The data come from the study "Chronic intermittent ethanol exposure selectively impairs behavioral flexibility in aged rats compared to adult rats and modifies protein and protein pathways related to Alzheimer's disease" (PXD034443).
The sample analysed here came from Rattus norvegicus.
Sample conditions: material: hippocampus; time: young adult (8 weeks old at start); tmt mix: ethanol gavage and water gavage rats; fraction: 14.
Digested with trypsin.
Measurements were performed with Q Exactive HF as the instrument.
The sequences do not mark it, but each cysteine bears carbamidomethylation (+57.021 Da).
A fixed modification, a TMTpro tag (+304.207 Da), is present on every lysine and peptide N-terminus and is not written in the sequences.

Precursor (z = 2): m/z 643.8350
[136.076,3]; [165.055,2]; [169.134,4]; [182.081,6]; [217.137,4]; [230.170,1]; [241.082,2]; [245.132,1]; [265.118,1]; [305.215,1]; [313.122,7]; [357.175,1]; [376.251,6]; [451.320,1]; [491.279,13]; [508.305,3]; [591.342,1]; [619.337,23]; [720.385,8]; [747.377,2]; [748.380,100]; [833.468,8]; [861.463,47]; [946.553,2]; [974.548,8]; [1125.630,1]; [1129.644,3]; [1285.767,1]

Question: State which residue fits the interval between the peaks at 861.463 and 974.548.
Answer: The residue matching the gap of 113.085 is leucine or isoleucine (L/I), residue mass 113.084.

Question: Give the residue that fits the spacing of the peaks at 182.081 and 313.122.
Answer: The peaks are 131.041 apart, matching methionine (M) with residue mass 131.040.

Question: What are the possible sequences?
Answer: ADQELLMY [99%]

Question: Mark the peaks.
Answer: 136.076: immonium Y; 182.081: y(1)+; 217.137: LM-CO internal; 245.132: LM internal; 305.215: cleaved tag; 313.122: y(2)+; 376.251: b(1)+; 491.279: b(2)+; 591.342: a(3)+; 619.337: b(3)+; 720.385: a(4)+; 748.380: b(4)+; 833.468: a(5)+; 861.463: b(5)+; 946.553: a(6)+; 974.548: b(6)+

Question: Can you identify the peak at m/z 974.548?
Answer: The signal at m/z 974.548 is annotated b(6)+: the first 6 residues (ADQELL), charge 1+.

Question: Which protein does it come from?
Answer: Guanine nucleotide-binding protein G(I)/G(S)/G(T) subunit beta-2 (Gnb2, P54313), residues 257 to 264 (other genes whose proteins hold it: 1).